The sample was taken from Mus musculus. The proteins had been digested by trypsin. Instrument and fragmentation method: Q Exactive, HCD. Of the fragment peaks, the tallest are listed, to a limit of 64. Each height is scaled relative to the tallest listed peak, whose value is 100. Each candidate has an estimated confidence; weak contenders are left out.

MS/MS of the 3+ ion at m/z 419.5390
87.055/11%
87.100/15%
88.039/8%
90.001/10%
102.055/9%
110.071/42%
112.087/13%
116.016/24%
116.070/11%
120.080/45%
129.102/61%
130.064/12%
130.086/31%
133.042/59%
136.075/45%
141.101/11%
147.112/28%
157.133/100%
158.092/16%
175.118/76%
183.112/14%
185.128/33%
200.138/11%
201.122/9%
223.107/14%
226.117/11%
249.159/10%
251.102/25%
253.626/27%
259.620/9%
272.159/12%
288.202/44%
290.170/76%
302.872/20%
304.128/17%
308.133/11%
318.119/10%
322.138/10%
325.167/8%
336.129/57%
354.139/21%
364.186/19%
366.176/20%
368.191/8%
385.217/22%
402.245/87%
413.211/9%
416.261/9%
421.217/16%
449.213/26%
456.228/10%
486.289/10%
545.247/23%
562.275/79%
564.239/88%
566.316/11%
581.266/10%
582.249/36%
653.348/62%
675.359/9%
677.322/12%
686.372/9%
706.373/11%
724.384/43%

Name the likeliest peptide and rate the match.
ESHLDIC[Carbamidomethyl]NLR
Certainty: 99%

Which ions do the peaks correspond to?
564.239 b5-H2O; 402.245 y3; 562.275 y4; 175.118 y1; 133.042 C(cam) immonium; 336.129 b3-H2O; 288.202 y2; 110.071 H immonium; 582.249 b5; 449.213 b4-H2O; 545.247 y4-NH3; 385.217 y3-NH3; 354.139 b3; 366.176 internal HLD; 158.092 y1-NH3; 112.087 R-NH3 immonium; 677.322 b6-H2O; 87.055 N immonium; 675.359 y5; 102.055 a1; 88.039 D immonium

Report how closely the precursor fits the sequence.
Expected m/z 419.5399; deviation -2.2 ppm.

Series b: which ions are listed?
b3 and b5.